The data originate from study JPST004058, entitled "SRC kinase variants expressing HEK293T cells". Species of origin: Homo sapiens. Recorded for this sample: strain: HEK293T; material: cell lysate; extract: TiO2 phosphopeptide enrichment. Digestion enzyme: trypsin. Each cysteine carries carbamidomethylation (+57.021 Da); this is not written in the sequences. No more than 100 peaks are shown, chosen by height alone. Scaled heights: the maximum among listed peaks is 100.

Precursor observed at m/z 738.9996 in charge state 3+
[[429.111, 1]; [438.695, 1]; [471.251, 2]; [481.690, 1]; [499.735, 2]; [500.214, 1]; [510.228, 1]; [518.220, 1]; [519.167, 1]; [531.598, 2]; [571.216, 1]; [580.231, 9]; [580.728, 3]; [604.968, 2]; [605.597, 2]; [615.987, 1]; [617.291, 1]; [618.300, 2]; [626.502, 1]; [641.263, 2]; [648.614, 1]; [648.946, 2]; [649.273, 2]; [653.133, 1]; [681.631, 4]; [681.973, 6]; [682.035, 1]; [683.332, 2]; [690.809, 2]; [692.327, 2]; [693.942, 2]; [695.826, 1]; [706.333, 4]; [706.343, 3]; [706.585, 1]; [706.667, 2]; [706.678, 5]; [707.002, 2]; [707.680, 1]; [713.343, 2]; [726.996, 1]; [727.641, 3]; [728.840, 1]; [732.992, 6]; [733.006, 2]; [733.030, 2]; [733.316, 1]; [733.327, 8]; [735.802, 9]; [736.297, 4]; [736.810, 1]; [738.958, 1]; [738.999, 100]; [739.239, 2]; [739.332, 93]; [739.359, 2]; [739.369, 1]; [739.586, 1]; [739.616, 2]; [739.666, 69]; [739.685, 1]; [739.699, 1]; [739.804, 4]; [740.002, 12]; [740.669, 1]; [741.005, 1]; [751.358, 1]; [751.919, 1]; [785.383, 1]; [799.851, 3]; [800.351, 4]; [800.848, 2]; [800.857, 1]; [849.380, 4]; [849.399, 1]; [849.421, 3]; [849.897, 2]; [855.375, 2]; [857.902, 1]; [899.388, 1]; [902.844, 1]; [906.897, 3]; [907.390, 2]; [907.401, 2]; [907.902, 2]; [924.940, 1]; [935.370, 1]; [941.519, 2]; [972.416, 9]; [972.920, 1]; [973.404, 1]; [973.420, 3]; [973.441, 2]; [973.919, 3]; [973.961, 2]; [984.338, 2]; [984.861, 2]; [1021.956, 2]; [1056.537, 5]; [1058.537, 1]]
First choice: ATVMDVKPVDY[Phospho]REY[Phospho]GRR
P(correct): 99%
Other contenders: none in contention
Elemental formula: C89H145N27O33P2S
Matched intensity: 59%
Backbone bonds with an ion: 8 of 16
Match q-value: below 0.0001
Species: Homo sapiens
Observed mass: 2213.977 Da
Order not fixed by the main ion series: A1-T2, P8-V9, Y11-R17
What each peak is:
mz,ion
738.999,parent^3
739.332,parent^3 isotope
972.416,y14^2
580.231,y7^2
735.802,y10^2
732.992,parent-18^3
1056.537,b10
706.333,parent-98^3
800.351,y11^2 isotope
849.380,y12^2
736.297,y10^2 isotope
973.919,y14^2 3rd isotope
906.897,y13^2
799.851,y11^2
580.728,y7^2 isotope
973.420,y14^2 2nd isotope
907.902,y13^2 2nd isotope
706.667,parent-98^3 isotope
707.002,parent-98^3 2nd isotope
907.401,y13^2 isotope
941.519,b9
471.251,b9^2
907.390,y13^2 isotope
800.848,y11^2 2nd isotope
1021.956,y15^2
648.946,y14^3 isotope
899.388,y6-17
648.614,y14^3
500.214,b5-18
518.220,b5
972.920,y14^2 isotope
617.291,b6
571.216,y7-18^2
733.316,parent-17^3
800.857,y11^2 2nd isotope